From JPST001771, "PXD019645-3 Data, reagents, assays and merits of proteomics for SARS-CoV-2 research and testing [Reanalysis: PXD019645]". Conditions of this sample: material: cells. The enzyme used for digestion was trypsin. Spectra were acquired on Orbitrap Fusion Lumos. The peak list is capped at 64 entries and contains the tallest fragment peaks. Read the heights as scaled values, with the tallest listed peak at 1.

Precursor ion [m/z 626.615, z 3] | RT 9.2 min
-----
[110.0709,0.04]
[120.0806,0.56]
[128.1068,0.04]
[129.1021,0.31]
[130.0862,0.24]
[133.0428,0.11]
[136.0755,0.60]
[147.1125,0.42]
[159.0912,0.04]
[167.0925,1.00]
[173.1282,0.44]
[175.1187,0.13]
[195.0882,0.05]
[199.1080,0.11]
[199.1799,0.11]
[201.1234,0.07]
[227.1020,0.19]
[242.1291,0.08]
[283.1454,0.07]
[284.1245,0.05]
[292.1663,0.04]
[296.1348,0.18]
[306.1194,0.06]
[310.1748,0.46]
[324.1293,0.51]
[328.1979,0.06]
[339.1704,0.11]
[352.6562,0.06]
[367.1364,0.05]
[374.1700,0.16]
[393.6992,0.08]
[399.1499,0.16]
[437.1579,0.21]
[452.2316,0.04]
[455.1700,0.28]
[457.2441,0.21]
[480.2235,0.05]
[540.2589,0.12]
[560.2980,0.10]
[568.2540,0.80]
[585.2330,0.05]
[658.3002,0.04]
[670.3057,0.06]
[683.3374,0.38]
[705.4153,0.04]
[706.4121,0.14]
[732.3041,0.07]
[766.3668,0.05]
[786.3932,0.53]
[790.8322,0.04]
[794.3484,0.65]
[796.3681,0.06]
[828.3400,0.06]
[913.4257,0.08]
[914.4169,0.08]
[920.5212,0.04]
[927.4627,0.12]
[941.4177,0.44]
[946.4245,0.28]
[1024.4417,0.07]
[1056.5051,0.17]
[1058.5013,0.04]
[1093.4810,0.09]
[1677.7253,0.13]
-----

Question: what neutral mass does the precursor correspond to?
Neutral mass = 3 × (m/z − 1.00728) = 1876.823 Da.

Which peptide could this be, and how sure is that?
  TVPEGDWFC[Carbamidomethyl]PEC[Carbamidomethyl]RPK (99%)

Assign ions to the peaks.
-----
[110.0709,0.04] [unknown]
[120.0806,0.56] [Imm-F]
[128.1068,0.04] [unknown]
[129.1021,0.31] [y1-H2O]
[130.0862,0.24] [y1-NH3]
[133.0428,0.11] [Imm-C(cam)]
[136.0755,0.60] [unknown]
[147.1125,0.42] [y1]
[159.0912,0.04] [Imm-W]
[167.0925,1.00] [unknown]
[173.1282,0.44] [a2]
[175.1187,0.13] [unknown]
[195.0882,0.05] [unknown]
[199.1080,0.11] [unknown]
[199.1799,0.11] [unknown]
[201.1234,0.07] [b2]
[227.1020,0.19] [unknown]
[242.1291,0.08] [unknown]
[283.1454,0.07] [unknown]
[284.1245,0.05] [int. PEG]
[292.1663,0.04] [unknown]
[296.1348,0.18] [unknown]
[306.1194,0.06] [unknown]
[310.1748,0.46] [unknown]
[324.1293,0.51] [unknown]
[328.1979,0.06] [unknown]
[339.1704,0.11] [unknown]
[352.6562,0.06] [unknown]
[367.1364,0.05] [unknown]
[374.1700,0.16] [unknown]
[393.6992,0.08] [y6²⁺]
[399.1499,0.16] [int. PEGD]
[437.1579,0.21] [unknown]
[452.2316,0.04] [unknown]
[455.1700,0.28] [unknown]
[457.2441,0.21] [unknown]
[480.2235,0.05] [unknown]
[540.2589,0.12] [unknown]
[560.2980,0.10] [y4]
[568.2540,0.80] [unknown]
[585.2330,0.05] [int. PEGDW]
[658.3002,0.04] [unknown]
[670.3057,0.06] [unknown]
[683.3374,0.38] [unknown]
[705.4153,0.04] [unknown]
[706.4121,0.14] [unknown]
[732.3041,0.07] [int. PEGDWF]
[766.3668,0.05] [unknown]
[786.3932,0.53] [y6]
[790.8322,0.04] [y12²⁺]
[794.3484,0.65] [unknown]
[796.3681,0.06] [unknown]
[828.3400,0.06] [unknown]
[913.4257,0.08] [unknown]
[914.4169,0.08] [b8-H2O]
[920.5212,0.04] [unknown]
[927.4627,0.12] [unknown]
[941.4177,0.44] [unknown]
[946.4245,0.28] [y7]
[1024.4417,0.07] [unknown]
[1056.5051,0.17] [unknown]
[1058.5013,0.04] [unknown]
[1093.4810,0.09] [y8]
[1677.7253,0.13] [y13]
-----

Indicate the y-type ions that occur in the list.
y1, y4, y6, y7, y8, y12 and y13.

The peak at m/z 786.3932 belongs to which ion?
m/z 786.3932 is y6: the last 6 residues (PECRPK), charge 1+.

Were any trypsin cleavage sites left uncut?
Zero missed sites.

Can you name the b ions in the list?
b2.